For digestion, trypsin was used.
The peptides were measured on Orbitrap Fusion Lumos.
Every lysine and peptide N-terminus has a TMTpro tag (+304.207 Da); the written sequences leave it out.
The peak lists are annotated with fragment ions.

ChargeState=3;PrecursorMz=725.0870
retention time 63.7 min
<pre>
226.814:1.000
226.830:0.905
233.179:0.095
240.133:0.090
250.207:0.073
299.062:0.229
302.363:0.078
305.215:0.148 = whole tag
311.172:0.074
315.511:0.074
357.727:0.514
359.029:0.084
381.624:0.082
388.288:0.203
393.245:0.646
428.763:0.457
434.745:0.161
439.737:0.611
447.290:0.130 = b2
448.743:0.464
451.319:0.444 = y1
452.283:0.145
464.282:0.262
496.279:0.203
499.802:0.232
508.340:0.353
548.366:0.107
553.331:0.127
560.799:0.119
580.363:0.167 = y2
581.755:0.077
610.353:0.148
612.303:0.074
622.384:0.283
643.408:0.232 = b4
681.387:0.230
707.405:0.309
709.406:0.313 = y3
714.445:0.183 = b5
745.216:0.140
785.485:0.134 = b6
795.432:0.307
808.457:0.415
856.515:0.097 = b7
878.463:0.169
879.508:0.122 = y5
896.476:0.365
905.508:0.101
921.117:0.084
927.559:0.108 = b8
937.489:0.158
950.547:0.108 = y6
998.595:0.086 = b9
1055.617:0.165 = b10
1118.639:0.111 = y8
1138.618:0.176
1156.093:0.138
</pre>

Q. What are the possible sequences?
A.
1) AAPVAAAAAGPAAAVEEK (secure)

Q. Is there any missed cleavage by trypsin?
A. No, none.

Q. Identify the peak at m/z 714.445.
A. That's b5 at m/z 714.445, in other words the first 5 residues (AAPVA), charge 1+.

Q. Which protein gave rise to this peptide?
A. Large ribosomal subunit protein bL12 (rplL, Q6MJ06), residues 36 to 53.

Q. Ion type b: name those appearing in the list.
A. b2, b4, b5, b6, b7, b8, b9 and b10.